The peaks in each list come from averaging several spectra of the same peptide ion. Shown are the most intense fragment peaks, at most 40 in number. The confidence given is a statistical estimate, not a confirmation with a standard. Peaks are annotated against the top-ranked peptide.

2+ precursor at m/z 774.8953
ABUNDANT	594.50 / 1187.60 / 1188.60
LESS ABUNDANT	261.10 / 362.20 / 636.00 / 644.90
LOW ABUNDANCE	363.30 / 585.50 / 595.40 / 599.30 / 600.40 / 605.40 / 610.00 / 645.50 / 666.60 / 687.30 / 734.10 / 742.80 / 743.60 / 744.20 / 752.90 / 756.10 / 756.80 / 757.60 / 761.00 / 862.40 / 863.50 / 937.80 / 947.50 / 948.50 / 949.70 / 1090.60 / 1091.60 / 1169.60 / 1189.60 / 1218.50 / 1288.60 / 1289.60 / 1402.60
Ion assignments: 605.40 = y5 | 862.40 = y8 | 1090.60 = y10 | 1187.60 = y11 | 594.50 = y11++ | 1288.60 = y12 | 644.90 = y12++ | 261.10 = b2 | 362.20 = b3 | 1289.60 = b12 | 1169.60 = y11-H2O | 636.00 = y12-H2O++ | 363.30 = b3 M+1 | 863.50 = y8 M+1 | 1091.60 = y10 M+1 | 1188.60 = y11 M+1
First choice: M[Oxidation]LTPPMGTVMDVLK (0.99)
Mods: oxidation on M1
Chemical formula: C67H117N15O20S3
Calculated mass: 1547.7761 Da
Backbone bonds with an ion: 6 of 13
Order taken from the database: M1-L2, P5-M6, G7-V9, M10-V12, L13-K14

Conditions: Organism: Rattus norvegicus. Precursors were fragmented using CID. Fragment m/z values are accurate only to about 0.5.